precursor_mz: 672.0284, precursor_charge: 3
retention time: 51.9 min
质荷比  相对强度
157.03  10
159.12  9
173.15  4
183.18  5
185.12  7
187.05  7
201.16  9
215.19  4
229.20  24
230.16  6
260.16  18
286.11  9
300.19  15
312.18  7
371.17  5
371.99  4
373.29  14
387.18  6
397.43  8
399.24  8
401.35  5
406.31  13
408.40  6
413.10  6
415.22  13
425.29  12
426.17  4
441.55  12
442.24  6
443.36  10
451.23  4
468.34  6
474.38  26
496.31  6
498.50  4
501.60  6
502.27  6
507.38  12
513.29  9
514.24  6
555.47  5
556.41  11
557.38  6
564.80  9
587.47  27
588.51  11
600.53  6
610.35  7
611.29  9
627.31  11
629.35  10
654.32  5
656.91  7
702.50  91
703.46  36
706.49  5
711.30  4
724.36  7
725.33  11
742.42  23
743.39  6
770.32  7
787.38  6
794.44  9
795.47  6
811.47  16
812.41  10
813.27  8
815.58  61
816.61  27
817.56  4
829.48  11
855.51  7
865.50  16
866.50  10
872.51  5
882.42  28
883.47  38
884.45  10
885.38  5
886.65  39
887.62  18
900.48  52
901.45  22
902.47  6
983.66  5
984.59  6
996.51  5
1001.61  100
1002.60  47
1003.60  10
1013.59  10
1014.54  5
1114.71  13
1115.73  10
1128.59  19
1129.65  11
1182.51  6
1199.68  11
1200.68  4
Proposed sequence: LGDLNNDSAIDALDLTLLK (99%)
PTMs: none
Formula: C87H148N22O32
Mass error: +0.2 ppm
Explained intensity: 66%
Backbone bonds with an ion: 15 of 18
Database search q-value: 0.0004
Species: Ruminiclostridium cellulolyticum
Measured neutral mass: 2013.063 Da
Explained peaks:
mz,ion
1001.61,y9
702.50,y6
815.58,y7
900.48,b9
1002.60,y9 13C
886.65,y8
703.46,y6 13C
882.42,b9-H2O
587.47,y5
816.61,y7 13C
474.38,y4
742.42,b7
901.45,b9 13C
1128.59,b11
260.16,y2
887.62,y8 13C
811.47,b8-H2O
373.29,y3
1114.71,y10
507.38,b10 2+
725.33,b7-NH3
1199.68,b12
829.48,b8
627.31,b6
1129.65,b11 13C
588.51,y5 13C
1115.73,y10 13C
1013.59,b10
564.80,b11 2+
286.11,b3
513.29,b5
399.24,b4
724.36,b7-H2O
656.91,b13 2+
610.35,b6-NH3
743.39,b7 13C
600.53,b12 2+
984.59,y9-NH3
496.31,b5-NH3
408.40,y7 2+
996.51,b10-NH3
1014.54,b10 13C
983.66,y9-H2O
1200.68,b12 13C

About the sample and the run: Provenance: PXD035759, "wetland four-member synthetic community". Digested with trypsin. Instrument: LTQ Orbitrap Elite; fragmentation: HCD. The fragment scans are low resolution (about ±0.5 m/z).